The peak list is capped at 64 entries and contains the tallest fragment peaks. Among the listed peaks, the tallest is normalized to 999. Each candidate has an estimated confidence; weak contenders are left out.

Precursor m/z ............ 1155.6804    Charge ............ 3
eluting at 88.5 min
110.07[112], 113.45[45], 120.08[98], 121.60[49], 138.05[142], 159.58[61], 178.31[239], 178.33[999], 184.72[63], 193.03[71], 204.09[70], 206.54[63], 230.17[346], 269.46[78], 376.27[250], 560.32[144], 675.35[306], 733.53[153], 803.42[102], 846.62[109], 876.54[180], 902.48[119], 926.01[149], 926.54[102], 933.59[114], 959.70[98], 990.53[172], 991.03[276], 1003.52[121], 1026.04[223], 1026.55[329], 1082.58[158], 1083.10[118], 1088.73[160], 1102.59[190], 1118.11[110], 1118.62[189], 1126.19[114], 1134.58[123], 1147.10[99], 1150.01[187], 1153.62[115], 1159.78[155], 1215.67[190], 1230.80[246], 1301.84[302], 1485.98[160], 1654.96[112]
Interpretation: SK(tmt)DDQVTVIGAGVTLHEALAAAELLK(tmt)K(tmt)
Assignment confidence: 98%
Chemical formula: C146[13C]12H269N36[15N]3O46
Theoretical neutral mass: 3464.0223 Da
Error: -0.8 ppm
Explained intensity: 66%
Cleavages seen: 19 of 26
Measured neutral mass: 3464.019 Da
Marked peaks: 110.07 [imm. H], 230.17 [cleaved tag], 376.27 [y1], 560.32 [b3], 675.35 [b4], 733.53 [y2], 803.42 [b5], 846.62 [y3], 876.54 [y12²⁺], 902.48 [b6], 926.01 [b16²⁺], 959.70 [y4], 990.53 [b17²⁺], 991.03 [b17²⁺ iso1], 1003.52 [b7], 1026.04 [b18²⁺], 1026.55 [b18²⁺ iso1], 1082.58 [b19²⁺], 1088.73 [y5], 1102.59 [b8], 1118.11 [b20²⁺], 1118.62 [b20²⁺ iso1], 1150.01 [precursor-NH3³⁺], 1153.62 [b21²⁺], 1159.78 [y6], 1215.67 [b9], 1230.80 [y7], 1301.84 [y8], 1485.98 [y10]

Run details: The material is from Homo sapiens. The study tests whether reduced nicotinamide mononucleotide (NMNH) raises NAD+ and NADH more strongly than NMN and how it affects glycolysis, the TCA cycle and cell growth. Proteomics of human cultured cells treated with NMNH or control used TMT sixplex labelling, so each run holds a mix of conditions, apparently split into HPLC fractions. Recorded for this sample: material: cultured cells. Proteins were digested with trypsin. MS instrument: Orbitrap Fusion Lumos | fragmentation: HCD.